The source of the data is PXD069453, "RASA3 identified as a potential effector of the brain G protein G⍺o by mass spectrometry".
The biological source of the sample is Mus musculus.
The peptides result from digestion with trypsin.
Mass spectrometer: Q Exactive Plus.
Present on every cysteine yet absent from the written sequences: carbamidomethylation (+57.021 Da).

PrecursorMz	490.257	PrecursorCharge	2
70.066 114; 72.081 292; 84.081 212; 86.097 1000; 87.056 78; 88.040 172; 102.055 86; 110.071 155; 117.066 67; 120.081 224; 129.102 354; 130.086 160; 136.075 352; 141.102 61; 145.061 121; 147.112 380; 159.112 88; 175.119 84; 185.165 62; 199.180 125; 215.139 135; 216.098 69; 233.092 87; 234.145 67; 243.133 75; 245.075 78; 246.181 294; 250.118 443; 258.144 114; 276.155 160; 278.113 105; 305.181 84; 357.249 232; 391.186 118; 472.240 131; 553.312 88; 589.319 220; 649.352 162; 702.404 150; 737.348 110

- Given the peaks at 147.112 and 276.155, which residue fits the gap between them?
  The gap comes to 129.043. The residue that fits is glutamate (E), residue mass 129.043.

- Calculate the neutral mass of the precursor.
  Take the m/z, subtract 1.00728, multiply what remains by 2, and you get 978.499 Da.

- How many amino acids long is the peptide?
  The peptide has 8 residues.

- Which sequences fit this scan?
    NYIVVDEK - 85%
  SGSVYEPLK - 10%
The fragments do not clearly separate these candidates.

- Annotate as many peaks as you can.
  72.08 (imm. V), 84.08 (imm. K-NH3), 86.10 (imm. L/I), 87.06 (a_1), 88.04 (imm. D), 102.06 (imm. E), 129.10 (y_1-H2O), 130.09 (y_1-NH3), 136.08 (imm. Y), 147.11 (y_1), 245.08 (int DE), 250.12 (a_2), 258.14 (y_2-H2O), 276.16 (y_2), 278.11 (b_2), 391.19 (y_3), 472.24 (y_4-H2O), 589.32 (y_5), 702.40 (y_6)

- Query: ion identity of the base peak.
  The peak at m/z 86.097 comes from imm. L/I, that is, the immonium ion of leucine or isoleucine.

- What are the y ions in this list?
  y1, y2, y3, y5 and y6.

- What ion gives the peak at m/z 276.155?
  m/z 276.155, ion y_2, the last 2 residues (EK), charge 1+.